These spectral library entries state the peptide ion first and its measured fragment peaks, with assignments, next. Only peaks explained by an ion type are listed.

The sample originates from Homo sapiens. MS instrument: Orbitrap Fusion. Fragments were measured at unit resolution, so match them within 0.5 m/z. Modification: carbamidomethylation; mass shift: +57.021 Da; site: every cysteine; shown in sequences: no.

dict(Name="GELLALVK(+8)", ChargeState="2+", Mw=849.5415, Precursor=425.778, peakList={159.02: (100, "a2"), 187.05: (58, "b2"), 254.13: (55, "y2"), 155.06: (51, "y1"), 438.31: (51, "y4"), 137.10: (44, "y1-H2O"), 551.38: (41, "y5"), 664.42: (28, "y6"), 597.26: (27, "b6"), 367.23: (27, "y3"), 397.28: (13, "y7^2+"), 439.20: (10, "y4 iso1"), 300.10: (10, "b3"), 665.45: (10, "y6 iso1"), 552.39: (9, "y5 iso1"), 598.27: (9, "b6 iso1"), 282.10: (9, "b3-H2O")})
How sure: near certain

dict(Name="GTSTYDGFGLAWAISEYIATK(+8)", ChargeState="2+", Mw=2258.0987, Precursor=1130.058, peakList={819.36: (100, "y7"), 1189.55: (87, "y10"), 1260.55: (85, "y11"), 1003.47: (85, "y9"), 1190.56: (80, "y10 iso1"), 1261.57: (78, "y11 iso1"), 327.16: (76, "y3"), 1431.61: (73, "y13 iso1"), 1430.65: (72, "y13"), 603.33: (57, "y5"), 820.40: (53, "y7 iso1"), 932.46: (51, "y8"), 440.23: (51, "y4"), 256.09: (49, "y2"), 1004.45: (45, "y9 iso1"), 732.34: (42, "y6"), 1634.71: (33, "y15"), 1635.72: (33, "y15 iso1"), 607.20: (32, "b6-H2O"), 604.33: (29, "y5 iso1"), 933.38: (28, "y8 iso1"), 818.33: (27, "y15^2+"), 585.22: (25, "y5-H2O"), 1070.52: (23, "b11"), 228.07: (23, "b3-H2O"), 811.34: (22, "b8-H2O"), 981.42: (22, "b10-H2O")})
How sure: near certain